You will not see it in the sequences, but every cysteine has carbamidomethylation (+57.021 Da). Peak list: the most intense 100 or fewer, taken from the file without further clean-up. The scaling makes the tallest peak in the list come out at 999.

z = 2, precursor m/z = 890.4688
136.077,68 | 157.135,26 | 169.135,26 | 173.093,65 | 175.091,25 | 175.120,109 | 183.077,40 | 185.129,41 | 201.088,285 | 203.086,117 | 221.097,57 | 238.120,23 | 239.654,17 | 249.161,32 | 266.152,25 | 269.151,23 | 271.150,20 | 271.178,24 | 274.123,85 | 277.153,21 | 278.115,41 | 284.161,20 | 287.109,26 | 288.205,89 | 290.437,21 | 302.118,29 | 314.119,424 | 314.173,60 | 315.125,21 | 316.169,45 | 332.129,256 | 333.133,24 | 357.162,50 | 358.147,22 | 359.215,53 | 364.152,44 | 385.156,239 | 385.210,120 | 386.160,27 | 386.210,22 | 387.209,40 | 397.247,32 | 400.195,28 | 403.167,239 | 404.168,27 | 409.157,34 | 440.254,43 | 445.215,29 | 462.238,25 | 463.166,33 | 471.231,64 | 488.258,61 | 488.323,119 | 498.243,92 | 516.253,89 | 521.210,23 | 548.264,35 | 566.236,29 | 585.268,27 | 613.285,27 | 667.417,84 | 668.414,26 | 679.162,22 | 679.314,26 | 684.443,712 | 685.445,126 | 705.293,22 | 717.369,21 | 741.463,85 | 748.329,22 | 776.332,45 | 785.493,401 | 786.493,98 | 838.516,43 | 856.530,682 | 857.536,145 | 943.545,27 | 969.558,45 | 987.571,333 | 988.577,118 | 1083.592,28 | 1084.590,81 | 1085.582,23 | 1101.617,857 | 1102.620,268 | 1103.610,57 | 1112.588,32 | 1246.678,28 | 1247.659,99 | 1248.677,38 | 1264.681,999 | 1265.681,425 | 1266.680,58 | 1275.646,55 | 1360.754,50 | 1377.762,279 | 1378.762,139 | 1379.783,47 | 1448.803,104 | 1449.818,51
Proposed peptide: EAMALYNMATPVSILR
Posterior probability: 99%
PTMs: none; Molecular formula: C78H130N20O23S2; Intensity explained: 87%; Cleavages seen: 12 of 15; Protein's organism: Influenza B; Peptide ends: one end was not made by the enzyme
Labelled peaks: imm Y at 136.077; AL-CO internal at 157.135; a2 at 173.093; AM-CO internal at 175.091; y1 at 175.120; b2-H2O at 183.077; AL internal at 185.129; b2 at 201.088; AM internal at 203.086; PVS-H2O internal at 266.152; y2-NH3 at 271.178; AMA internal at 274.123; YN internal at 278.115; PVS internal at 284.161; y2 at 288.205; b3-H2O at 314.119; b3-H2O isotope at 315.125; MAL internal at 316.169; b3 at 332.129; b3 isotope at 333.133; b4-H2O at 385.156; TPVS internal at 385.210; b4-H2O isotope at 386.160; TPVS internal isotope at 386.210; AMAL internal at 387.209; PVSI internal at 397.247; b4 at 403.167; b4 isotope at 404.168; YNM internal at 409.157; ALYN internal at 462.238; a5 at 488.258; y4 at 488.323; b5-H2O at 498.243; b5 at 516.253; y6-NH3 at 667.417; y6-NH3 isotope at 668.414; b6 at 679.314; y6 at 684.443; y6 isotope at 685.445; b7-NH3 at 776.332; y7 at 785.493; y7 isotope at 786.493; y8-H2O at 838.516; y8 at 856.530; y8 isotope at 857.536; y9-H2O at 969.558; y9 at 987.571; y9 isotope at 988.577; y10-NH3 at 1084.590; y10 at 1101.617; y10 isotope at 1102.620; y11-H2O at 1246.678; y11-NH3 at 1247.659; y11 at 1264.681; y11 isotope at 1265.681; y11 2nd isotope at 1266.680; y12 at 1377.762; y12 isotope at 1378.762; y13 at 1448.803; y13 isotope at 1449.818

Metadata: Species listed for the study: Influenza B virus and Influenza B virus (B/Yamanashi/61/2008). Experimental condition: strain: B/Yamanashi/61/2008; extract: in-gel tryptic digest. Protein digestion was performed with trypsin. MS/MS acquired on Q Exactive.